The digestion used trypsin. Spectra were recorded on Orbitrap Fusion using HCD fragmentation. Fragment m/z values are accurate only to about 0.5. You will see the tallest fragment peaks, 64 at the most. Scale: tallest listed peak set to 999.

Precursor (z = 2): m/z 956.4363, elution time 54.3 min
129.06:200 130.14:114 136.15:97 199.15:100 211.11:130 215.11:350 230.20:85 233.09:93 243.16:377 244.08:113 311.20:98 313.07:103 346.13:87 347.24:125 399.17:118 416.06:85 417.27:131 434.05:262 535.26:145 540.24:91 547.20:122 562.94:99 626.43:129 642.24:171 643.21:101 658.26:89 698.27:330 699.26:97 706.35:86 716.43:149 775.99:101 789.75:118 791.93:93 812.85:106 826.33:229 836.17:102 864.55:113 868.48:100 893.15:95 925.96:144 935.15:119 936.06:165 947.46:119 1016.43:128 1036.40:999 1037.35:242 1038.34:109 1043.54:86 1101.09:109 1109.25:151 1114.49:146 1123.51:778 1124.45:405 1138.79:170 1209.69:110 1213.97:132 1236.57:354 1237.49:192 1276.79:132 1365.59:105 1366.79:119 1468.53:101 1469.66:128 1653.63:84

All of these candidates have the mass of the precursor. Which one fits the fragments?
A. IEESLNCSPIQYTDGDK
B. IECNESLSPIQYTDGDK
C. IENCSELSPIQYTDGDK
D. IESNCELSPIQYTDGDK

Option D. Totals of matched b and y ions: 8 for A, 10 for B, 11 for C and 13 for D.

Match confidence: confident
Peak annotations: {"y4": 434.05, "y5": 535.26, "y6": 698.27, "y7": 826.33, "y9": 1036.40, "y10": 1123.51, "y11": 1236.57, "y12": 1365.59, "y13": 1468.53, "y14++": 791.93, "b2": 243.16, "b5": 547.20, "y1-H2O": 129.06, "b6-H2O": 658.26, "a2": 215.11, "y4-H2O or a4": 416.06, "precursor-H2O++": 947.46, "Y immonium": 136.15, "y6 isotope": 699.26, "y9 isotope": 1037.35, "y10 isotope": 1124.45, "y11 isotope": 1237.49}